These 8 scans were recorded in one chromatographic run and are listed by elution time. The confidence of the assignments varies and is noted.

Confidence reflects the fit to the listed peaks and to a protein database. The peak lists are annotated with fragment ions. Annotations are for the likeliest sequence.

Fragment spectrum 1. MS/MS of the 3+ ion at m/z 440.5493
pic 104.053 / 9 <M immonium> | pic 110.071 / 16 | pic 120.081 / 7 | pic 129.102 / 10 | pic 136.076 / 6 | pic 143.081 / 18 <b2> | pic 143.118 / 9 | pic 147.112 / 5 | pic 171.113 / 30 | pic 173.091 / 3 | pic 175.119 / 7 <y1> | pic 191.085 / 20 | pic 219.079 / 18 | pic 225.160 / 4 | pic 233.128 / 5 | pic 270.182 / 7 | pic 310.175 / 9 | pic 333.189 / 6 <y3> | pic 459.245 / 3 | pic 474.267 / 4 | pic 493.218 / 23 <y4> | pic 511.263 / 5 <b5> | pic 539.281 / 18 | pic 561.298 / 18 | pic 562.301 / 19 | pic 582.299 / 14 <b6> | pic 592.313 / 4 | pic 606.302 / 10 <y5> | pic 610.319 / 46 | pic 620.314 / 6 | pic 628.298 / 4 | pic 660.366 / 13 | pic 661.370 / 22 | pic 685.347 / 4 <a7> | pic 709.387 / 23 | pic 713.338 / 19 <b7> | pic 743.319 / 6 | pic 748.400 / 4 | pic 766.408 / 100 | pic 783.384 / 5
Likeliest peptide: AARPDAMIC(cam)TGR with an M+1 precursor (prob. 0.99)
Matched intensity: 20%
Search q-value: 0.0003

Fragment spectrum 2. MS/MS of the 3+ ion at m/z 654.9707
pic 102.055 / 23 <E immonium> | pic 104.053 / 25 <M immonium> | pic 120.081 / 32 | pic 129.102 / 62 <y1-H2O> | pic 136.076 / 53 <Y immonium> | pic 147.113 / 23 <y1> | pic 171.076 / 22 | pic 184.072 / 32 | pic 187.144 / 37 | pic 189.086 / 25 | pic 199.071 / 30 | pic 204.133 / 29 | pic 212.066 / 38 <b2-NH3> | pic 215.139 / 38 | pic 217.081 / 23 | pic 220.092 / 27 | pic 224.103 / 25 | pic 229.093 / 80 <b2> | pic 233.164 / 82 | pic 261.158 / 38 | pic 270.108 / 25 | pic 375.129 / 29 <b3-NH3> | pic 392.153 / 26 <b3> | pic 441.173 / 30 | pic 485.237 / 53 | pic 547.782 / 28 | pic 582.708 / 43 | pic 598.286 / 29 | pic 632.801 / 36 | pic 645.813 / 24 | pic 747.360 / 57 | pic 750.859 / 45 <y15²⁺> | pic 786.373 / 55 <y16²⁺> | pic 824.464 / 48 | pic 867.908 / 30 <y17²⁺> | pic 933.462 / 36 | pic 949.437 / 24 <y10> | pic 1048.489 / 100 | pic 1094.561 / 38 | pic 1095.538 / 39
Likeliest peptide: NNYAATIEHGGAMN(deam)GDKAK (prob. 0.65) or none of these (prob. 0.35)

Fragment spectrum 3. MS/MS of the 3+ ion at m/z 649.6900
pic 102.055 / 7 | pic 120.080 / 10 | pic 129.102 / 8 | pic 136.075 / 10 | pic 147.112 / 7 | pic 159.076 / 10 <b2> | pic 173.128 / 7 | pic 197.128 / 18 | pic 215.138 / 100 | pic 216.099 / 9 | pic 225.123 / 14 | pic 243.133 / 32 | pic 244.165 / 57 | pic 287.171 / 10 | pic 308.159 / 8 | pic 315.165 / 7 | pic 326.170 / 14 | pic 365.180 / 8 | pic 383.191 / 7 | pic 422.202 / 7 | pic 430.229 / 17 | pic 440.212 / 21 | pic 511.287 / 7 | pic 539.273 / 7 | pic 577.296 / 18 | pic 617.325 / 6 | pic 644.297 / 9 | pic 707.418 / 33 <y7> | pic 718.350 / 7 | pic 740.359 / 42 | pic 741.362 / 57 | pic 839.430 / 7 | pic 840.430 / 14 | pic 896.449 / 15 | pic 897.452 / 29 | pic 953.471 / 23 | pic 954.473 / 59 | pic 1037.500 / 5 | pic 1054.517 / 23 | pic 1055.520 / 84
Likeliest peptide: SASTAQPAQGVAAVPAPIGPR with an M+1 precursor (prob. 0.35) or DGRNLRQPLSFTATVGSK (prob. 0.15) or none of these (prob. 0.50)
Different peptides fit this precursor.

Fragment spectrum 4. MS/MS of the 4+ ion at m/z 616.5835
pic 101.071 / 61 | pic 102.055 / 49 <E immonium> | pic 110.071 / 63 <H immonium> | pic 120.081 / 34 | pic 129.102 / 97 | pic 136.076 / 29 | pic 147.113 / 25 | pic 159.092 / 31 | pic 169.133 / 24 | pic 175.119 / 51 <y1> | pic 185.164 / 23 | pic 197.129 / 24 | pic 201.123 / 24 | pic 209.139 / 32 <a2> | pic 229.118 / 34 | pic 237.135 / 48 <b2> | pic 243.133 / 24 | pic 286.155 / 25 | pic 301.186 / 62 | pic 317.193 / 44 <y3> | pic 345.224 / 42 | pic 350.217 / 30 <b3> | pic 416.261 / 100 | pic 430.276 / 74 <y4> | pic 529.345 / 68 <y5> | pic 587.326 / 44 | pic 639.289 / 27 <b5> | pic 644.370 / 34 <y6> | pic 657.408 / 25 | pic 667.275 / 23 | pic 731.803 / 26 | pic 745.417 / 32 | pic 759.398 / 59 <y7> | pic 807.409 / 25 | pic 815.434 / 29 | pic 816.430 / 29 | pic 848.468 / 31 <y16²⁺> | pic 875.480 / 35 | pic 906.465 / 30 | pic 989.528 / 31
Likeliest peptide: HVLC(cam)EKPLALKADDIDDVIAAR with an M+1 precursor (prob. 0.60) or HVLC(cam)EKPIALKADDIDDVIAAR with an M+1 precursor (prob. 0.30)
These differ only by I and L, which have the same mass.

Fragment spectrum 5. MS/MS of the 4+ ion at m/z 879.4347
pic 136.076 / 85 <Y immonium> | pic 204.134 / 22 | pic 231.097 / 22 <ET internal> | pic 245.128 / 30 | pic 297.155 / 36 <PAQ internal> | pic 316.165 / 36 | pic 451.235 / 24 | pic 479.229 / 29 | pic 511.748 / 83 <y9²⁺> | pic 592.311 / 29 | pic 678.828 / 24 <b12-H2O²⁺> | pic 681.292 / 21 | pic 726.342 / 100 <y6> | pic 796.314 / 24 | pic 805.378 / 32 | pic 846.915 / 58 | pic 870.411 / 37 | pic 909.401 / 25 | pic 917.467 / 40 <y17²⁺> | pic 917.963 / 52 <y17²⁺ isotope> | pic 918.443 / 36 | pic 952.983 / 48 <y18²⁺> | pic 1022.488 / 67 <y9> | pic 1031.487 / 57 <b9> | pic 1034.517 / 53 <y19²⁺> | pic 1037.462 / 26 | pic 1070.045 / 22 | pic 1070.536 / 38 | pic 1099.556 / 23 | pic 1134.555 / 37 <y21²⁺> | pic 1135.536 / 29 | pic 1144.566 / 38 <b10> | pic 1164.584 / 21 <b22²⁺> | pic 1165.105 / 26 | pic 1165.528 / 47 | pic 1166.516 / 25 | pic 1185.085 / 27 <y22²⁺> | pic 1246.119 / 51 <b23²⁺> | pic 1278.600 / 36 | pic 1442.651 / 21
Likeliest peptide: DETLSKEDLITEAYAGIRPAPGYPAQPDHTEK with an M+2 precursor (prob. 0.90)
Matched intensity: 55%
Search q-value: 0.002

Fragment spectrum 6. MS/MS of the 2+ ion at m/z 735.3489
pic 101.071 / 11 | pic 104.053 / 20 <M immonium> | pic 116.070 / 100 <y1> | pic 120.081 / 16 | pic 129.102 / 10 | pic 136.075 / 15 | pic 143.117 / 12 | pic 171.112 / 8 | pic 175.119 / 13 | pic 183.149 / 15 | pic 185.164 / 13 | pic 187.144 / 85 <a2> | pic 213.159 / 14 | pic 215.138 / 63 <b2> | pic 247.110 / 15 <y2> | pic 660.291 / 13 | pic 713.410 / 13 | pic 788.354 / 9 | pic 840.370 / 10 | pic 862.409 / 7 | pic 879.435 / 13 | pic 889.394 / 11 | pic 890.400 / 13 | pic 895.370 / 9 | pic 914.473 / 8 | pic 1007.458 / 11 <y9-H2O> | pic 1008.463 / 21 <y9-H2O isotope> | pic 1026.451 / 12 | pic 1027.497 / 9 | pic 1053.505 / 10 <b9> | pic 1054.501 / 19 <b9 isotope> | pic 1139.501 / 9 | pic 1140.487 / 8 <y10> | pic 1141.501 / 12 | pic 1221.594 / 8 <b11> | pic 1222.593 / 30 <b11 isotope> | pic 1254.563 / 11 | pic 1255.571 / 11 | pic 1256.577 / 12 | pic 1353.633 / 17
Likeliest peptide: TLLDVDVHC(cam)PAMP with an M+2 precursor (prob. 0.65) or none of these (prob. 0.35)

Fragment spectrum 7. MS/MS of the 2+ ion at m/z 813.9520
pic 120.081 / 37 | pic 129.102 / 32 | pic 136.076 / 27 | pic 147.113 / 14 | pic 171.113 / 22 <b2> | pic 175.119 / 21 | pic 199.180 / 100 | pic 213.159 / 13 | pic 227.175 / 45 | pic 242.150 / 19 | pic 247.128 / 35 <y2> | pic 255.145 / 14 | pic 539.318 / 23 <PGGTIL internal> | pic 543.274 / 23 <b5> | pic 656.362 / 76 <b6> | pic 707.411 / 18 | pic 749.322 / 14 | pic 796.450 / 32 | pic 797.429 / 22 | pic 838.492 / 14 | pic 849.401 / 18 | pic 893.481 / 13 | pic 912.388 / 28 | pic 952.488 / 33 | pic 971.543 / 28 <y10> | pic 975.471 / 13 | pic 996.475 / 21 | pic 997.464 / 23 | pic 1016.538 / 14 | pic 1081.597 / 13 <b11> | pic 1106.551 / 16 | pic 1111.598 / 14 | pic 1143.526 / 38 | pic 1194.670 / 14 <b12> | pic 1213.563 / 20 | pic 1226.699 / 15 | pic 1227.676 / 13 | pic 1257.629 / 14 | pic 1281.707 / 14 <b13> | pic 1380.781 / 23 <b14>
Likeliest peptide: IGKDELPGGTILSVID (prob. 0.90)
Matched intensity: 28%
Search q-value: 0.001

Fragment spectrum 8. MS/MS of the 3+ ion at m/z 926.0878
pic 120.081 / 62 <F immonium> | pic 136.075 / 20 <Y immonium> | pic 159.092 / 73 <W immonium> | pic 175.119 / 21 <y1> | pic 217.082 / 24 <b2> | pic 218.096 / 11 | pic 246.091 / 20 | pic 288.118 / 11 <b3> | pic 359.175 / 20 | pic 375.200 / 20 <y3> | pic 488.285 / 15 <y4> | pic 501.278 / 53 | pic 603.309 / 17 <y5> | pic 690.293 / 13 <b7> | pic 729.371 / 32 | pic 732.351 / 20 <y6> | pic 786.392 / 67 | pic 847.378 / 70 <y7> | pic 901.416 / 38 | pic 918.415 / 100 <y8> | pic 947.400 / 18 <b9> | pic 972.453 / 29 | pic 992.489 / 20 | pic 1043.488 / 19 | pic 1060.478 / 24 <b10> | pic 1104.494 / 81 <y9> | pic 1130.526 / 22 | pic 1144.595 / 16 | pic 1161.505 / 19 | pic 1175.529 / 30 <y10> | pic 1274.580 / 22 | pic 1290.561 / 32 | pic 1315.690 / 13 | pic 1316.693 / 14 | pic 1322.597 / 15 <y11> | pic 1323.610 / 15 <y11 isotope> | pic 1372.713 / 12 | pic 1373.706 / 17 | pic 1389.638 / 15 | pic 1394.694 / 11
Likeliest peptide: SEASSEVQEIYTEFAWADEDIAER with an M+1 precursor (prob. 0.99)
Matched intensity: 56%
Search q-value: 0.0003

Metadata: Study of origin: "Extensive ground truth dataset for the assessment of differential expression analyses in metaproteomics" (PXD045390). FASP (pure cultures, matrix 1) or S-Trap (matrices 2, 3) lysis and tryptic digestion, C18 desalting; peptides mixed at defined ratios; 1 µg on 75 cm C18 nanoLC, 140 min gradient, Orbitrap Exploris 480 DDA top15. Peptides were produced with trypsin as the protease. The measurements used Orbitrap Exploris 480 as the mass spectrometer and HCD for fragmentation.